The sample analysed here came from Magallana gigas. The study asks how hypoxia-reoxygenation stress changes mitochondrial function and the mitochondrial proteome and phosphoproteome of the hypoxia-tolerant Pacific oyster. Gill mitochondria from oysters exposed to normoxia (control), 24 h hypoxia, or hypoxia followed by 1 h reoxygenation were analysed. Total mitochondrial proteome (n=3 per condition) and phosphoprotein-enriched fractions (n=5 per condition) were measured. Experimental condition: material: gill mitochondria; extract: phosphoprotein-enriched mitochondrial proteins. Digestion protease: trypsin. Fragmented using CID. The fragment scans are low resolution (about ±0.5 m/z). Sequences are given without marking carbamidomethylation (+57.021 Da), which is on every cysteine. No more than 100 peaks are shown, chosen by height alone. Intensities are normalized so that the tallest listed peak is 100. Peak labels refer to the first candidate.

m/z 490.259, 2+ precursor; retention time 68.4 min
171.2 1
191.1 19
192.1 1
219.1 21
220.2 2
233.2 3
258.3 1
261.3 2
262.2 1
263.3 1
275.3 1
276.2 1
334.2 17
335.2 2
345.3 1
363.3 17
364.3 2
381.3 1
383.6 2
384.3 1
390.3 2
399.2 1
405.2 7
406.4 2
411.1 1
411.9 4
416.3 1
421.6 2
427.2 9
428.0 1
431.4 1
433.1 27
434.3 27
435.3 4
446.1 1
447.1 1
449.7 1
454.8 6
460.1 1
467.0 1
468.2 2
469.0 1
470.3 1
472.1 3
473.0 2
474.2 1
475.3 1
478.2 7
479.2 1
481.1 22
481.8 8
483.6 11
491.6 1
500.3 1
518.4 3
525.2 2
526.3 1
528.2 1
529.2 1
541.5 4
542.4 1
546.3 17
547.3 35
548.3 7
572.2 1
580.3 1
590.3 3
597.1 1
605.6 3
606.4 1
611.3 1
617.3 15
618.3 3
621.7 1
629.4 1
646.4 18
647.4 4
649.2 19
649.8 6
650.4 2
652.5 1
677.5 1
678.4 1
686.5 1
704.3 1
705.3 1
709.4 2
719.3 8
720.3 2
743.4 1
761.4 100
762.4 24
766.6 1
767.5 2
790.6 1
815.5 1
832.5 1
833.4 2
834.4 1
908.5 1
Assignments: 191.1 [a2], 219.1 [b2], 334.2 [b3], 363.3 [y3], 364.3 [y3 13C], 405.2 [a4], 433.1 [b4], 454.8 [y8^2+], 481.1 [precursor-H2O^2+], 518.4 [a5], 546.3 [b5], 547.3 [y5], 548.3 [y5 13C], 617.3 [b6], 618.3 [b6 13C], 646.4 [y6], 647.4 [y6 13C], 761.4 [y7], 762.4 [y7 13C]
Putative peptide: AFDVLASEK
ID confidence: 0.99
PTMs: none
Monoisotopic mass: 978.5022 Da
Share of listed intensity explained: 64%
Bond coverage: 6 of 8
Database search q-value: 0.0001